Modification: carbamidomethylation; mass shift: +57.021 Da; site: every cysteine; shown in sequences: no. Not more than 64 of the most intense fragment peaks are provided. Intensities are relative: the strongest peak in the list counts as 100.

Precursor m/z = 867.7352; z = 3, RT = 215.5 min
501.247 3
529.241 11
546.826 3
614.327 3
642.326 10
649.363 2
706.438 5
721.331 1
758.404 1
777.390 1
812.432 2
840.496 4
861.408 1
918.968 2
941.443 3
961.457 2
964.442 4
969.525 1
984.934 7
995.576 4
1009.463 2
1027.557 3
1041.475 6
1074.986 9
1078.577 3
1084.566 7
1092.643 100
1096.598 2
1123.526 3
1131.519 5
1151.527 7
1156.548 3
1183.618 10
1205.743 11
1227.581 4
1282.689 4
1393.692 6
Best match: DAIGYLSCNSGVHAFSYLCDVPR
Probability correct: 90%
Competing matches: none found
Modifications: only the fixed ones
Calculated monoisotopic mass: 2600.1788 Da
Mass error: +1.9 ppm
Protein match: Proteasome activator Blm10 mid region domain-containing protein (BN1205_102980, B9QJE8)
Protein's organism: Toxoplasma gondii
Neutral mass: 2600.184 Da
Residues the ladder does not order: D1-I3, G4-Y5, S7-C8, N9-H13, S16-R23
Annotation:
501.247 3 unassigned
529.241 11 unassigned
546.826 3 unassigned
614.327 3 unassigned
642.326 10 unassigned
649.363 2 unassigned
706.438 5 unassigned
721.331 1 unassigned
758.404 1 unassigned
777.390 1 unassigned
812.432 2 unassigned
840.496 4 unassigned
861.408 1 y15^2+
918.968 2 unassigned
941.443 3 unassigned
961.457 2 unassigned
964.442 4 unassigned
969.525 1 unassigned
984.934 7 y17^2+
995.576 4 unassigned
1009.463 2 y8
1027.557 3 unassigned
1041.475 6 y18^2+
1074.986 9 unassigned
1078.577 3 unassigned
1084.566 7 unassigned
1092.643 100 unassigned
1096.598 2 unassigned
1123.526 3 unassigned
1131.519 5 unassigned
1151.527 7 y20^2+
1156.548 3 y9
1183.618 10 unassigned
1205.743 11 unassigned
1227.581 4 y10
1282.689 4 unassigned
1393.692 6 unassigned

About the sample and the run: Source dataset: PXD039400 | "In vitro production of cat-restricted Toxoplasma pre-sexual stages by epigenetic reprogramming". The study's record names Homo sapiens and Toxoplasma gondii RH. Recorded for this sample: strain: RH AP2XII-1 mAID / AP2XI-2 mAID; material: infected human foreskin fibroblast cells; genotype: AP2XII-1 and AP2XI-2 conditional double knockdown (auxin-inducible degron); treatment: indole-3-acetic acid (AP2 depletion); time: 48 h; medium: DMEM with 10% fetal bovine serum. Proteins were digested with trypsin. MS/MS acquired on Q Exactive HF.